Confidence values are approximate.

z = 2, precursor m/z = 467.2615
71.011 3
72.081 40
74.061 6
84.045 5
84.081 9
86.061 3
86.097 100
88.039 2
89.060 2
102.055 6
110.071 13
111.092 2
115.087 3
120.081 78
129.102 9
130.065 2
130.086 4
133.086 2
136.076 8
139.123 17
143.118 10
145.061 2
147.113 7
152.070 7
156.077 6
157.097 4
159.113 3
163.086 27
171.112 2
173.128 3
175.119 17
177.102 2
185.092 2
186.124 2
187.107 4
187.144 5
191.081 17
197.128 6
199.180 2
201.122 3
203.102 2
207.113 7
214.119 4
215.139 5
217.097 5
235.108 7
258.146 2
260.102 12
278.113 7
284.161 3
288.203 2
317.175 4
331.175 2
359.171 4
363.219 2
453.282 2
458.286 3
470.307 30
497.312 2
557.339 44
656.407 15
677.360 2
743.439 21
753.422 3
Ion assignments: y1 +R (175.119); y4 +PVV (470.307); y5 +S (557.339); y6 +V (656.407); y7 +S (743.439); b1 +[Carbamyl]-F (191.081); b2 +S (278.113); y4-NH3 (453.282); y7-H2O++ (363.219); b2-H2O (260.102); b3-H2O (359.171); a1 (163.086); int SP-CO (157.097); int SV-CO (159.113); int SP (185.092); int SV (187.107); int PV (197.128); int VSP (284.161); V immonium (72.081); F immonium (120.081)
Hits: {"[Carbamyl]-FSVSPVVR": "90%"}
Formula: C42H68N12O12 | Error: +0.5 ppm | Explained intensity: 53% | Bonds covered: 5 of 7 | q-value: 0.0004 | Protein match: Elongation factor 2 (EEF2, P13639) | Precursor neutral mass: 932.508 Da | Order not shown by the fragments: P5-V7

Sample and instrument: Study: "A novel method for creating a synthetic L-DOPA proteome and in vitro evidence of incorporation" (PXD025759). Species sampled: Homo sapiens. Experimental condition: strain: SH-SY5Y; material: cell lysate tryptic digest (pooled, untreated cells); treatment: tyrosinase conversion; dose: tyrosinase:peptide 1:1. The peptides come from proteins digested with trypsin. The spectra were recorded on Q Exactive.